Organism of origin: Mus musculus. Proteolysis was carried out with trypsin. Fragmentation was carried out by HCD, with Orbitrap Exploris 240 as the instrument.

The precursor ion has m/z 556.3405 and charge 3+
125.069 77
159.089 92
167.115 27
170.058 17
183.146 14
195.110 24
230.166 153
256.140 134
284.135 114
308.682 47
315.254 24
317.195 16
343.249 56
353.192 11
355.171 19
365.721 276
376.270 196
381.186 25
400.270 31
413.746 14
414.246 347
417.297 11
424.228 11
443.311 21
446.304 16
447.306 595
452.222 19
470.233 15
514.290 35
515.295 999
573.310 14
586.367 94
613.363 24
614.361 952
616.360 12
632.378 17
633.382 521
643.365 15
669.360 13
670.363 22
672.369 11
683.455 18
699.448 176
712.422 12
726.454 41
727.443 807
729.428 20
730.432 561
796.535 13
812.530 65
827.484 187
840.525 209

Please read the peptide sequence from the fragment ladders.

A precursor at m/z 556.3405 with charge 3+ means a neutral mass of 1666.000 Da.

Series: y; read from: C-terminus; start: water plus a proton (19.018):
y1 376.270: +357.252 = K(+229.16)
y2 447.306: +71.036 = A
y3 633.382: +186.076 = W
y4 730.432: +97.050 = P
y5 827.484: +97.052 = P
From the final y ion to the full peptide (MH+): 839.52 = unidentified residues

b ladder (N-terminus first), start = proton (1.007):
b1 343.249: +342.242 = L/I with the terminal +229.16
b2 400.270: +57.021 = G
b3 515.295: +115.025 = D
b4 614.361: +99.066 = V
b5 727.443: +113.082 = L/I
b6 840.525: +113.082 = L/I

The matched peptide is (tmt)-LGDVILPPWAK(tmt), calculated mass 1666.022 Da. Telling L from I takes more than these masses.

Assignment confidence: secure
Fragment annotation:
imm(W) 159.089
PP-CO internal 167.115
PP internal 195.110
intact tag 230.166
PW-CO internal 256.140
PW internal 284.135
y3-NH3 2+ 308.682
a1 315.254
y3 2+ 317.195
b1 343.249
PWA internal 355.171
y4 2+ 365.721
y1 376.270
PPW internal 381.186
b2 400.270
y5 2+ 414.246
y2 447.306
PPWA internal 452.222
b3 515.295
a4 586.367
b4 614.361
y3-NH3 616.360
y3 633.382
a5 699.448
y4-H2O 712.422
b5 727.443
y4 730.432
a6 812.530
y5 827.484
b6 840.525